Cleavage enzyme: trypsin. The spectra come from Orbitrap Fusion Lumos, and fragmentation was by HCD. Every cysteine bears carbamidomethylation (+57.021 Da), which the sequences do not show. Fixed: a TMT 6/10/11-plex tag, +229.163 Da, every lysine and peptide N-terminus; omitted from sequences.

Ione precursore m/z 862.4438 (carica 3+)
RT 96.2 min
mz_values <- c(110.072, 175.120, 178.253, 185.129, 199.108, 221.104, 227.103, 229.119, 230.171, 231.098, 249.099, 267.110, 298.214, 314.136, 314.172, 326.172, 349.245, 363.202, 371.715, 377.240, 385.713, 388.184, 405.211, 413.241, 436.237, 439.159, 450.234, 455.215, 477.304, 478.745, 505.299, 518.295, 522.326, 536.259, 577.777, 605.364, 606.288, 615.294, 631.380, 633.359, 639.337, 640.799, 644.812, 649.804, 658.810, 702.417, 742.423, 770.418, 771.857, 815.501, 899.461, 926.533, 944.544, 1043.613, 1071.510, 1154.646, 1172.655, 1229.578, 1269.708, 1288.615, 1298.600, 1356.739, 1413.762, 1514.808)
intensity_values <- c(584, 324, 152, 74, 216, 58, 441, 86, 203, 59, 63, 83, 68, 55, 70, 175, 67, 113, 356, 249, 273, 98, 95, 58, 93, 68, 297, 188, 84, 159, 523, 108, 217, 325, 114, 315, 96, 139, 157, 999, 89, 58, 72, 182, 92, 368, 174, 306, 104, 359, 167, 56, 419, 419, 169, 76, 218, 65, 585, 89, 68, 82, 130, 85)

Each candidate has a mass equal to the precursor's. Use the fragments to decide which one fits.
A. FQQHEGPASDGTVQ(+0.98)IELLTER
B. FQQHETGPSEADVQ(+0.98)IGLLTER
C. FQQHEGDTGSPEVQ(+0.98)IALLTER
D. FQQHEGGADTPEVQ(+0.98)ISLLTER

FQQHEGDTGSPEVQ(+0.98)IALLTER, option C. Compare the matched b and y ions: 12 for A, 11 for B, 27 for C and 12 for D.

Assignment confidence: secure
Identified fragments:
- b3, 633.36
- y11, 1269.71
- Imm-H, 110.07
- b2, 505.30
- int PE, 227.10
- y9, 1043.61
- y8, 944.54
- y6, 702.42
- y7, 815.50
- b7++, 536.26
- y1, 175.12
- a3, 605.36
- b4, 770.42
- b5++, 450.23
- b4++, 385.71
- b1, 377.24
- y10, 1172.66
- int PE-CO, 199.11
- whole tag, 230.17
- int PEVQ(+0.98), 455.22
- b10-H2O++, 649.80
- int PEV, 326.17
- a4, 742.42
- b7, 1071.51
- b5, 899.46
- b6++, 478.75
- y5, 631.38
- b9++, 615.29
- y13, 1413.76
- b8-H2O++, 577.78
- y4, 518.30
- b12++, 771.86
- y3-NH3, 388.18
- b9-H2O++, 606.29
- y3, 405.21
- b10++, 658.81
- int PEVQ(+0.98)IA, 639.34
- int EV, 229.12
- y14, 1514.81
- a2, 477.30
- int HE, 267.11
- y12, 1356.74
- y10-H2O, 1154.65
- int IA, 185.13
- int Q(+0.98)IA, 314.17
- b10-H2O, 1298.60
- int IAL, 298.21
- int HEGD, 439.16
- a1, 349.25
- b9, 1229.58
- int HE-H2O, 249.10
- int TE, 231.10
- int VQ(+0.98)IA, 413.24
- y8-H2O, 926.53
- int SPE, 314.14